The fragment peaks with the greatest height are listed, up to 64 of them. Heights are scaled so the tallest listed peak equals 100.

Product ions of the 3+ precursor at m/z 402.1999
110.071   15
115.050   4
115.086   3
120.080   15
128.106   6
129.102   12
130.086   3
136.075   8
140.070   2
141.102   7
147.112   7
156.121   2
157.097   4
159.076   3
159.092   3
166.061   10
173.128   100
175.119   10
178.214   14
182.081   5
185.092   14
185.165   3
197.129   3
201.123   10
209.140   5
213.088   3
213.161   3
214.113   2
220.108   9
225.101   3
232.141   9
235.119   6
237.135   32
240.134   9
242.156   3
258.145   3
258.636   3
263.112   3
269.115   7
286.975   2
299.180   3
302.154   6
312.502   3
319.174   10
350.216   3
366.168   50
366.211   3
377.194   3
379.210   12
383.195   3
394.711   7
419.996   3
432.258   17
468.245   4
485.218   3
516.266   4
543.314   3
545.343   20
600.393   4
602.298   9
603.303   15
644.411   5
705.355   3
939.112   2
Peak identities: 175.12 [y1]; 232.14 [y2]; 379.21 [y3]; 516.27 [y4]; 258.64 [y4^2+]; 603.30 [y5]; 302.15 [y5^2+]; 213.09 [b2]; 602.30 [b4]; 185.09 [a2]; 110.07 [imm H]; 120.08 [imm F]
Assignment: [Gln->pyro-Glu]-QTFK[GG]SHFGR
Estimated confidence: 99%
Modified residues: cyclisation to pyroglutamate on the N-terminus and a diglycine remnant of ubiquitin on K4
Intensity explained: 21%
Bonds covered: 6 of 8
Observed mass: 1203.578 Da

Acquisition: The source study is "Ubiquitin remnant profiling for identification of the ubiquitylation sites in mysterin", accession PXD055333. Origin (species): Homo sapiens. Sample details: strain: HEK293T; material: cells; genotype: mysterin wild type overexpression; extract: K-ε-GG ubiquitin remnant peptide enrichment. The sample was digested using trypsin. Which instrument and fragmentation? Orbitrap Fusion Lumos and HCD.